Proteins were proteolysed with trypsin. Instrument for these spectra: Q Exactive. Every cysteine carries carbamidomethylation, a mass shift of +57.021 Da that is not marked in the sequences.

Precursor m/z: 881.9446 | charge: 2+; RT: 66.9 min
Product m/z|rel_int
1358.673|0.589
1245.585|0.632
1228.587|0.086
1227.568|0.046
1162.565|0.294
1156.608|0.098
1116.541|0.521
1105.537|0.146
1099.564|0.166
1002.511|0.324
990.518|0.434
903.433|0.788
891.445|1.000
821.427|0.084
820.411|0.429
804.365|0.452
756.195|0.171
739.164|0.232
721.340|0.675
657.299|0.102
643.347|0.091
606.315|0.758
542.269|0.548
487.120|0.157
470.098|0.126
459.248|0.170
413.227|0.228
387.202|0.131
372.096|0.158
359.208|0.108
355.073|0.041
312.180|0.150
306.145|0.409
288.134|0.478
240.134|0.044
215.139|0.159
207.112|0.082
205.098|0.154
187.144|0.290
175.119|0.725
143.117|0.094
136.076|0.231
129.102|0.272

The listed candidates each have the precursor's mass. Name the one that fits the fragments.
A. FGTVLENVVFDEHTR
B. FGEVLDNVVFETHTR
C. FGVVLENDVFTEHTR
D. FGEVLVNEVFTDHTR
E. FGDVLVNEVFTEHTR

A = FGTVLENVVFDEHTR. Number of matched b and y ions: 12 for A, 3 for B, 4 for C, 3 for D and 4 for E.

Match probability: 0.99
Identified fragments: y1 +R at 175.12, y3 +HT at 413.23, y4 +E at 542.27, y5 +D at 657.30, y6 +F at 804.37, y7 +V at 903.43, y8 +V at 1002.51, y9 +N at 1116.54, y10 +E at 1245.59, y11 +L at 1358.67, b2 +FG at 205.10, b3 +T at 306.15, y10-18 at 1227.57, b3-18 at 288.13, b4-18 at 387.20